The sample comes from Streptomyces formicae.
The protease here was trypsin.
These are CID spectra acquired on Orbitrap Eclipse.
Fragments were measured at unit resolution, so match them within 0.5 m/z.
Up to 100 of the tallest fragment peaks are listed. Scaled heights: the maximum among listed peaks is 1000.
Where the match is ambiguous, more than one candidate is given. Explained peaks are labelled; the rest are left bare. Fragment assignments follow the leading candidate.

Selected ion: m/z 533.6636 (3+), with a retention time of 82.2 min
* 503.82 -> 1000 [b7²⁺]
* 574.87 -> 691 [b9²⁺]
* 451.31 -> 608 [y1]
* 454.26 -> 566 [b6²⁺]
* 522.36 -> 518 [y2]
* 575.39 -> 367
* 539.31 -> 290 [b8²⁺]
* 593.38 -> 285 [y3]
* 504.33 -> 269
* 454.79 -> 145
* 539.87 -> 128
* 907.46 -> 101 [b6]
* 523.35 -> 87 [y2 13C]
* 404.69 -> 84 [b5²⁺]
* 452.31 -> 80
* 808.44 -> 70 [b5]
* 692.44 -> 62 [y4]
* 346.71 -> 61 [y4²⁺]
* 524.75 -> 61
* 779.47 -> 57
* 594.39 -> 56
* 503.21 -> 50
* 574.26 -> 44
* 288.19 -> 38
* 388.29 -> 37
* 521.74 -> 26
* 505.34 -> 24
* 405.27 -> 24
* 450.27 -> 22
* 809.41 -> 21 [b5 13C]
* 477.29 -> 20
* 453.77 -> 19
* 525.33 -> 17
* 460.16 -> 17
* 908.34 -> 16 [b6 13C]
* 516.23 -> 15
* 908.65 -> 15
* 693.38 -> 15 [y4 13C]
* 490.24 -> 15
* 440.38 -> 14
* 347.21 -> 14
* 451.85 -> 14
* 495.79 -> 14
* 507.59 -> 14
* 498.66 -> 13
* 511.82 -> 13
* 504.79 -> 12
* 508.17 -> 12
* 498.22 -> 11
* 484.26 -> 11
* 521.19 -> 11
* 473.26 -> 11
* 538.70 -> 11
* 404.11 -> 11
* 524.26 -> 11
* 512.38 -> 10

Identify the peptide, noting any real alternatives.
(tmtpro)-AVFDAVVAAK(tmtpro)
Est. probability: 0.95

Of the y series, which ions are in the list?
y1, y2, y3 and y4.

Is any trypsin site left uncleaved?
No, none.